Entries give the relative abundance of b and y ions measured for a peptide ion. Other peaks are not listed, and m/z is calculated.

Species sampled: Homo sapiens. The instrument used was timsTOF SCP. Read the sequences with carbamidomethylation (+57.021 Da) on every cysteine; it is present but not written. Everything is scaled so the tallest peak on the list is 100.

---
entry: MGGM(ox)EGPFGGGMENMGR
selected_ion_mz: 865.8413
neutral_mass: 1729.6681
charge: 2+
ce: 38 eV
data:
  232.140: 40  # y2
  363.181: 46  # y3
  393.126: 100  # b4
  477.224: 58  # y4
  522.169: 42  # b5
  579.190: 86  # b6
  606.266: 53  # y5
  676.243: 32  # b7
  737.307: 50  # y6
  794.328: 47  # y7
  823.311: 41  # b8
  851.350: 34  # y8
  880.333: 4  # b9
  908.371: 50  # y9
  937.354: 26  # b10
  1125.416: 6  # b12
  1152.492: 36  # y11
  1209.514: 12  # y12
  1338.557: 26  # y13
  1499.542: 31  # b15

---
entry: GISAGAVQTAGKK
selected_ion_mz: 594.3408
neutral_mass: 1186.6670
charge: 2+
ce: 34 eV
data:
  258.145: 44  # b3
  329.182: 47  # b4
  332.229: 100  # y3
  386.203: 47  # b5
  403.266: 47  # y4
  457.241: 28  # b6
  504.314: 71  # y5
  632.373: 68  # y6
  731.441: 54  # y7
  802.478: 69  # y8
  859.500: 82  # y9
  930.537: 62  # y10
  1017.569: 30  # y11

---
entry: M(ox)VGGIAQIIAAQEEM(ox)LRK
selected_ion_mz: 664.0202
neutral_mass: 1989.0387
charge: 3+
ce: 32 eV
data:
  247.111: 55  # b2
  475.242: 63  # y7²⁺
  510.761: 71  # y8²⁺
  545.275: 26  # b6
  546.279: 37  # y9²⁺
  659.363: 28  # y11²⁺
  758.911: 38  # y13²⁺
  786.418: 73  # b8
  821.419: 30  # y6
  872.475: 100  # y16²⁺
  949.477: 25  # y7
  1091.551: 32  # y9
  1204.635: 34  # y10

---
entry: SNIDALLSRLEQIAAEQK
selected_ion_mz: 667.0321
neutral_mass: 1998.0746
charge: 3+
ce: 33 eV
data:
  275.171: 26  # y2
  315.166: 25  # b3
  404.214: 21  # y3
  430.193: 13  # b4
  475.251: 23  # y4
  485.769: 13  # b9²⁺
  501.230: 18  # b5
  546.288: 31  # y5
  593.333: 12  # y10²⁺
  606.833: 21  # b11²⁺
  614.314: 17  # b6
  636.849: 33  # y11²⁺
  659.372: 19  # y6
  693.391: 50  # y12²⁺
  727.398: 20  # b7
  727.404: 16  # b13²⁺
  749.933: 53  # y13²⁺
  785.452: 56  # y14²⁺
  787.431: 8  # y7
  842.965: 100  # y15²⁺
  899.507: 58  # y16²⁺
  916.473: 17  # y8
  956.529: 22  # y17²⁺
  970.532: 14  # b9
  1029.557: 13  # y9